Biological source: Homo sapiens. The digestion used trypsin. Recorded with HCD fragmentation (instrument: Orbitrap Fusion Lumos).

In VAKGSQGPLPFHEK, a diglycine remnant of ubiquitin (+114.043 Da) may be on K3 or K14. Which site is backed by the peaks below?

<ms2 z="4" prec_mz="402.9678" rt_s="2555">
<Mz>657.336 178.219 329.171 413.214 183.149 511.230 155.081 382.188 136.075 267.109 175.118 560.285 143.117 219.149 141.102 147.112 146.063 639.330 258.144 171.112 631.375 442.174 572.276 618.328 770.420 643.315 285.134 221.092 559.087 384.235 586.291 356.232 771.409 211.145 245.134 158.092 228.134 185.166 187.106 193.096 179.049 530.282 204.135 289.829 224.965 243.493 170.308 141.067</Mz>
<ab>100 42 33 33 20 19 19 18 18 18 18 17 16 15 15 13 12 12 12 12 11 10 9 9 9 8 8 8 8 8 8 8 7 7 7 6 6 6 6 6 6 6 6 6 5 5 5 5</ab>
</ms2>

The modification is on K3: VAK[GG]GSQGPLPFHEK. Modification at K3 explains y5(2+) at 329.171, y3 at 413.214 and y5 at 657.336; modification at K14 does not.

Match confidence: confident
Assignments: 143.117 is a2, 147.112 is y1, 171.112 is b2, 258.144 is y2-H2O, 289.829 is y7(3+), 329.171 is y5(2+), 382.188 is internal-PFH, 413.214 is y3, 511.230 is internal-PFHE, 560.285 is y4, 639.330 is y5-H2O, 657.336 is y5, 770.420 is y6